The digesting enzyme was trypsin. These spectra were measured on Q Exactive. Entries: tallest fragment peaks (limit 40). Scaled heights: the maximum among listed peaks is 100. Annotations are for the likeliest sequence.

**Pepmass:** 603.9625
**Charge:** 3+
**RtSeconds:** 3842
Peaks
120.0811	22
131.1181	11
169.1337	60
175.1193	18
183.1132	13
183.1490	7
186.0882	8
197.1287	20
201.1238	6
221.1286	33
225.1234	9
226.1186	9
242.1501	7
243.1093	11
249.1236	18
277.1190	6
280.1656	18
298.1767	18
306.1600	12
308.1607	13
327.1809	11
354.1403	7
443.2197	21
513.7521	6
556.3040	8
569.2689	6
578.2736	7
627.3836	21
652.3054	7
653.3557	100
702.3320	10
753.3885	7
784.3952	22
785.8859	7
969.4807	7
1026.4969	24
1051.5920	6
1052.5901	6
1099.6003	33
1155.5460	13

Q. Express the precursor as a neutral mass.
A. 1808.866 Da [(m/z − 1.00728) × 3].

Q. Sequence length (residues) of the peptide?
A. Number of residues: 16.

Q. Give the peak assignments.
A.
120.0811 immonium F
169.1337 internal VP-CO
175.1193 y1+
183.1132 a2+
186.0882 internal GQ
197.1287 internal VP
201.1238 internal VT
221.1286 internal TF-CO
243.1093 internal GGQ
249.1236 internal TF
277.1190 internal FE
280.1656 a3+
298.1767 internal PVT
306.1600 y2+
308.1607 b3+
327.1809 y5++
443.2197 y3+
513.7521 y9++
556.3040 y4+
569.2689 y10-H2O++
578.2736 y10++
653.3557 y5+
702.3320 y12++
784.3952 b7+
969.4807 y8+
1026.4969 b10+
1155.5460 y10+

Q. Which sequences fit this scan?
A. [-17.0265]-QVPVTFEGGQMPIHMR (secure)